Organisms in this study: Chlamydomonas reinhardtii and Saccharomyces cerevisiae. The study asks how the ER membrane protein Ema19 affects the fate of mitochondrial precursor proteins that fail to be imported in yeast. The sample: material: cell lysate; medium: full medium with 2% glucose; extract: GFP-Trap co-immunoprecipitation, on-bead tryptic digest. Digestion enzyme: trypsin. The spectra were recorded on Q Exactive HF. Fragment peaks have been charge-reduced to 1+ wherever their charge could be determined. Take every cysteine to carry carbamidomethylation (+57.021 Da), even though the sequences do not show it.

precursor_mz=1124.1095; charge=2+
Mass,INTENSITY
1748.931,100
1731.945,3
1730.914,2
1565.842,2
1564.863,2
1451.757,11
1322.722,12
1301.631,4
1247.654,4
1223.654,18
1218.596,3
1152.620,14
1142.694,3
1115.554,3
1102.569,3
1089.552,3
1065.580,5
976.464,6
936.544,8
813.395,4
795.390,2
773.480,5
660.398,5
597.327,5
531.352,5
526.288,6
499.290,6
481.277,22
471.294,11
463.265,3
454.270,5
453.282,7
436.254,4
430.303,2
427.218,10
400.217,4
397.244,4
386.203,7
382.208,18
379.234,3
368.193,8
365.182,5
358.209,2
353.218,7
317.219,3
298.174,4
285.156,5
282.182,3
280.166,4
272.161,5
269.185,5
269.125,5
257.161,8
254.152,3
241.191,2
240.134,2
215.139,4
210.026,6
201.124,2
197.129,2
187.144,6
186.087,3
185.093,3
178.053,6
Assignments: 317.219 = y3 +GLK, 430.303 = y4 +L, 531.352 = y5 +T, 660.398 = y6 +E, 773.480 = y7 +I, 936.544 = y8 +Y, 1065.580 = y9 +E, 1152.620 = y10 +S, 1223.654 = y11 +A, 1322.722 = y12 +V, 1451.757 = y13 +E, 1564.863 = y14 +L, 1748.931 = y16 +PS, 215.139 = b2 +TI, 272.161 = b3 +G, 400.217 = b5 +AG, 499.290 = b6 +V, 1730.914 = y16-H2O, 197.129 = b2-H2O, 254.152 = b3-H2O, 382.208 = b5-H2O, 481.277 = b6-H2O, 187.144 = a2, 471.294 = a6, 185.093 = int(PS), 186.087 = int(GAG), 201.124 = int(SL), 280.166 = int(PSL-H2O), 285.156 = int(GAGV), 298.174 = int(PSL), 397.244 = int(VPSL), 427.218 = int(PSLE), 526.288 = int(PSLEV), 597.327 = int(PSLEVA)
ID: TIGAGVPSLEVASEYIETLGLK
Probability correct: 99%
Mods: none
Molecular formula: C101H167N23O34
Calculated monoisotopic mass: 2246.2046 Da
Precursor error: -0.1 ppm
Backbone bonds with an ion: 16 of 21
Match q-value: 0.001
Order taken from the database: T1-I2, A4-G5, P7-S8, G20-K22